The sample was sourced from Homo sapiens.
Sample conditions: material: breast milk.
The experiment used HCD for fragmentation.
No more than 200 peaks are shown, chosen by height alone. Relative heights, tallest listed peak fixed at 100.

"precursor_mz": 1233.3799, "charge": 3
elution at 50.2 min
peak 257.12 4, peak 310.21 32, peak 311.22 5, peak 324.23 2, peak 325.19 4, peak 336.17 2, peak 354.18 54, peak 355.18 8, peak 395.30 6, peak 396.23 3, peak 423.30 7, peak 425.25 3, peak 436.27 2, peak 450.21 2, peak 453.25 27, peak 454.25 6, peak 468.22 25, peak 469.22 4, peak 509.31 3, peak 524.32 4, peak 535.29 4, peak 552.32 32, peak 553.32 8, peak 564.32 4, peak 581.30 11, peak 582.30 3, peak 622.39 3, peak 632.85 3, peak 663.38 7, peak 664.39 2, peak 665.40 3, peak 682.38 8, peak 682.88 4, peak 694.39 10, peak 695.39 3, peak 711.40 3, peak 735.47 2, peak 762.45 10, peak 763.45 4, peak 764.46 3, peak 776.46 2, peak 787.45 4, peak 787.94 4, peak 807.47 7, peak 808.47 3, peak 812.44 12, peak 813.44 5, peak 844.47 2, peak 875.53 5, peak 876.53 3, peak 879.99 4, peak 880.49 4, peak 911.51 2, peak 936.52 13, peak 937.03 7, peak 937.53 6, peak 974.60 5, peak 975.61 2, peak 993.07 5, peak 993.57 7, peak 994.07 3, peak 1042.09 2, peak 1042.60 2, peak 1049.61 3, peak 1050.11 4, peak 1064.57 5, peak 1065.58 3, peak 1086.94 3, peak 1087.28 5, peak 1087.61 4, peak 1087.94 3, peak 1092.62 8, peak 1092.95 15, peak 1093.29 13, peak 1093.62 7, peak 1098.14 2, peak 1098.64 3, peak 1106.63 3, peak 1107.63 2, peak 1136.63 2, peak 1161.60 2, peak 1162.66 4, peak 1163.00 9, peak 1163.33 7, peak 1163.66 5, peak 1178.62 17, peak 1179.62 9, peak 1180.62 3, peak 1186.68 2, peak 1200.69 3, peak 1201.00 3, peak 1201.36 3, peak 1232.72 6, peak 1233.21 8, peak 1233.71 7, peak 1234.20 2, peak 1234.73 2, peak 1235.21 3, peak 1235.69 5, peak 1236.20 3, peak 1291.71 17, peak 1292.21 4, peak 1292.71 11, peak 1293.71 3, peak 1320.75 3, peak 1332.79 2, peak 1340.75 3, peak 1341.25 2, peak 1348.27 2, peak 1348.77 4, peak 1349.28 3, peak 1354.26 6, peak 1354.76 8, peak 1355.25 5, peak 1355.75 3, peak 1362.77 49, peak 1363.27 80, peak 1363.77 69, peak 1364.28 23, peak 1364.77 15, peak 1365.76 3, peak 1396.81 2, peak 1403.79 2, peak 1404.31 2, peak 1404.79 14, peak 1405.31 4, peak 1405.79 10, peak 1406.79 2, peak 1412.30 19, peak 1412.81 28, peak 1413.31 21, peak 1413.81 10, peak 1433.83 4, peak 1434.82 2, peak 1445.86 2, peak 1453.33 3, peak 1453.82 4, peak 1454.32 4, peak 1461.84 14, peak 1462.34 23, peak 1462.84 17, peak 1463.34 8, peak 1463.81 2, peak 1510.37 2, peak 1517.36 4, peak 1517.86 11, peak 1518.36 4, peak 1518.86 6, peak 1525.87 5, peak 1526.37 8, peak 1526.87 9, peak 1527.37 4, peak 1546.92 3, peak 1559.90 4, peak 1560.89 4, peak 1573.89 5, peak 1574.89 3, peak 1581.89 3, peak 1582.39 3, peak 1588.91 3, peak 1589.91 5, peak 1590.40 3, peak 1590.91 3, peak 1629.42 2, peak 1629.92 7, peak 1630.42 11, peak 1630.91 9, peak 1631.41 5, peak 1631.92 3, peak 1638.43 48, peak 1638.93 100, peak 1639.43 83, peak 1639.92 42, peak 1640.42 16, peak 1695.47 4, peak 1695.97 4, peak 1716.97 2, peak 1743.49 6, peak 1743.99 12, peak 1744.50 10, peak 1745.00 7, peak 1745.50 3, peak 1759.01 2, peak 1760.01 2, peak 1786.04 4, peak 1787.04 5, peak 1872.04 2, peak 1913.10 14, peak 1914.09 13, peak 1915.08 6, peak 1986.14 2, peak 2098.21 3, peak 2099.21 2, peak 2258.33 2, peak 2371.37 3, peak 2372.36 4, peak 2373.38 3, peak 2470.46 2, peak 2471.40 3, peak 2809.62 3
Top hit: VLPIPQQVVPYPQRAVPVQALLLNQELLLNPTH [very strong, 99%]
Calculated monoisotopic mass: 3697.1083 Da | Error: +2.6 ppm | Taxon: Homo sapiens | Stretches of unproven order: V1-L2, P10-R14, A15-V16, P17-V18, T32-H33
Interpreted peaks: 1638.93: y29 2+ 13C; 1639.43: y29 2+ 13C2; 1363.27: y24 2+ 13C; 1363.77: y24 2+ 13C2; 354.18: y3; 1362.77: y24 2+; 1638.43: y29 2+; 1639.92: y29 2+ 13C3; 552.32: internal PQQVV; 310.21: b3; 1412.81: y25 2+ 13C; 453.25: internal PQQV; 468.22: y4; 1462.34: y26 2+ 13C; 1364.28: y24 2+ 13C3; 1413.31: y25 2+ 13C2; 1412.30: y25 2+; 1178.62: y10; 1462.84: y26 2+ 13C2; 1291.71: y11; 1404.79: y12; 1461.84: y26 2+; 1913.10: y17; 1914.09: y17 13C; 936.52: y8; 1743.99: y31 2+ 13C; 1517.86: y13; 1292.71: y11 13C; 581.30: y5; 1630.42: y29-NH3 2+ 13C; 1405.79: y12 13C; 1744.50: y31 2+ 13C2; 694.39: y6; 1413.81: y25 2+ 13C3; 1179.62: y10 13C; 1630.91: y29-NH3 2+ 13C2; 1163.00: y31 3+ 13C; 1526.87: y27 2+ 13C2; 1526.37: y27 2+ 13C; 1354.76: y24-NH3 2+ 13C; 553.32: internal PQQVV 13C; 355.18: y3 13C; 1463.34: y26 2+ 13C3; 1163.33: y31 3+ 13C2; 663.38: internal PIPQQV; 807.47: y7; 423.30: b4; 1629.92: y29-NH3 2+; 1745.00: y31 2+ 13C3; 1354.26: y24-NH3 2+; 1915.08: y17 13C2; 937.53: y8 13C; 454.25: internal PQQV 13C; 1518.86: y13 13C; 395.30: a4; 1743.49: y31 2+; 1525.87: y27 2+; 1631.41: y29-NH3 2+ 13C3; 875.53: b8; 1589.91: y28 2+; 1163.66: y31 3+ 13C3; 311.22: b3 13C; 1355.25: y24-NH3 2+ 13C2; 1064.57: y9; 1787.04: b16 13C; 974.60: b9; 1786.04: b16; 257.12: y2; 1527.37: y27 2+ 13C3; 1453.82: y26-NH3 2+ 13C; 564.32: internal PIPQQ; 1517.36: y27-NH3 2+; 1162.66: y31 3+; 469.22: y4 13C; 325.19: internal PVQ; 1454.32: y26-NH3 2+ 13C2; 509.31: internal PVQAL; 1590.91: y28 2+ 13C2; 582.30: y5 13C; 622.39: internal PVQALL; 1588.91: y14; 396.23: internal PVQA; 1065.58: y9 13C; 1453.33: y26-NH3 2+; 1293.71: y11 13C2; 695.39: y6 13C; 808.47: y7 13C; 1355.75: y24-NH3 2+ 13C3; 876.53: b8 13C; 1590.40: y28 2+ 13C; 1180.62: y10 13C2; 975.61: b9 13C; 1404.31: y25-NH3 2+ 13C; 1403.79: y25-NH3 2+; 336.17: y3-H2O; 450.21: y4-H2O; 324.23: internal LPI; 1406.79: y12 13C2; 664.39: internal PIPQQV 13C; 1042.09: y19 2+; 776.46: b7; 1716.97: y15; 1161.60: y10-NH3; 1042.60: y19 2+ 13C; 1629.42: y29-H2O 2+